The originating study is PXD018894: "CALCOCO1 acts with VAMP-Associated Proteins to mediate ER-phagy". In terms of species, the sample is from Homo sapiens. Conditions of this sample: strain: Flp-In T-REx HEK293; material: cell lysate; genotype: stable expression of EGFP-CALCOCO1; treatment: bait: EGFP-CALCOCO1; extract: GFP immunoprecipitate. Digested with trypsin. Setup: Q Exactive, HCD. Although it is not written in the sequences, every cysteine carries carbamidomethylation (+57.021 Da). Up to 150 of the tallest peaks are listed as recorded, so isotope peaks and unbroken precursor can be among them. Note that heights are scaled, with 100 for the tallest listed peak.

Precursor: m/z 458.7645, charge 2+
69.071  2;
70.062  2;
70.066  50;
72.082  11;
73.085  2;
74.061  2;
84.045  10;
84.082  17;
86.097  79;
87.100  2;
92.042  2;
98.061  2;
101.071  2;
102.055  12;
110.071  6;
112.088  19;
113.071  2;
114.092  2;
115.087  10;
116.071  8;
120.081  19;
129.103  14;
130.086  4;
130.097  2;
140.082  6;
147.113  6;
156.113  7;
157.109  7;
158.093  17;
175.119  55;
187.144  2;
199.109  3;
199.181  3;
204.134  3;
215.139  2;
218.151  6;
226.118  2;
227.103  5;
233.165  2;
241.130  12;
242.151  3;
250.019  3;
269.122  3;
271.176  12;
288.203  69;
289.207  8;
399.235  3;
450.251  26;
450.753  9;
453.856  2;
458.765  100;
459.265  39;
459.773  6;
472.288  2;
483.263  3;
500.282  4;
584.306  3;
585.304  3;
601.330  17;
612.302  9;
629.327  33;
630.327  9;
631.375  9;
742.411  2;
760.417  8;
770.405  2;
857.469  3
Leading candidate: RELTELR, 99%
PTMs: none
Chemical formula: C38H69N13O13
Monoisotopic mass: 915.5138 Da
Intensity explained: 71%
Cleavages seen: 6 of 6
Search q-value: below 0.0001
Species: Homo sapiens
Neutral mass: 915.514 Da
Order not shown by the fragments: none
Ion assignments: prec^2 = 458.765, imm. L/I = 86.097, y2 = 288.203, y1 = 175.119, prec^2+i = 459.265, b5 = 629.327, prec-17^2 = 450.251, imm. R-17 = 112.088, y1-17 = 158.093, a5 = 601.330, imm. E = 102.055, y2-17 = 271.176, imm. E-18 = 84.045, b5-17 = 612.302, y5 = 631.375, prec-17^2+i = 450.753, b5+i = 630.327, y6 = 760.417, y2+i = 289.207, y1-18 = 157.109, b4 = 500.282, b2-17 = 269.122, b3 = 399.235, b4-17 = 483.263, b6 = 742.411, a4 = 472.288, int. LT = 215.139, imm. T = 74.061, int. LT-28 = 187.144, imm. L/I+i = 87.100